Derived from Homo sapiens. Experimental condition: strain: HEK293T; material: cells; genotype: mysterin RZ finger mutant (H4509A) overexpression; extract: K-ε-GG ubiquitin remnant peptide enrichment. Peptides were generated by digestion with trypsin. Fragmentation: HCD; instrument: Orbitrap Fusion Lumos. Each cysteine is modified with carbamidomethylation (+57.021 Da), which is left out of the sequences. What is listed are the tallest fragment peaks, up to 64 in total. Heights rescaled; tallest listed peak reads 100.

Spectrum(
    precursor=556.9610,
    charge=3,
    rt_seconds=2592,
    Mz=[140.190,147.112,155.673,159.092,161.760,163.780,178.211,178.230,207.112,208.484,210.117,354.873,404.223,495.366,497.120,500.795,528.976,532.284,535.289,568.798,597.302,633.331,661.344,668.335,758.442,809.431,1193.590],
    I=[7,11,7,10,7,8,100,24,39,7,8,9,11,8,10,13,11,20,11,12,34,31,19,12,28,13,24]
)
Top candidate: SFLKPGEK(gg)TYTQR
Probability: 0.90
Chemical formula: C74H117N21O23 | Calculated monoisotopic mass: 1667.8631 Da | Protein match: Paraspeckle component 1 (PSPC1, Q8WXF1) | Residues: 69-81 | Residues the ladder does not order: S1-L3, P5-K8, T9-Y10, T11-R13
Peak identities:
m/z 207.112: a2+
m/z 597.302: y9++
m/z 633.331: b10++
m/z 1193.590: y9+
m/z 661.344: y10++
m/z 668.335: y5+
m/z 404.223: y3+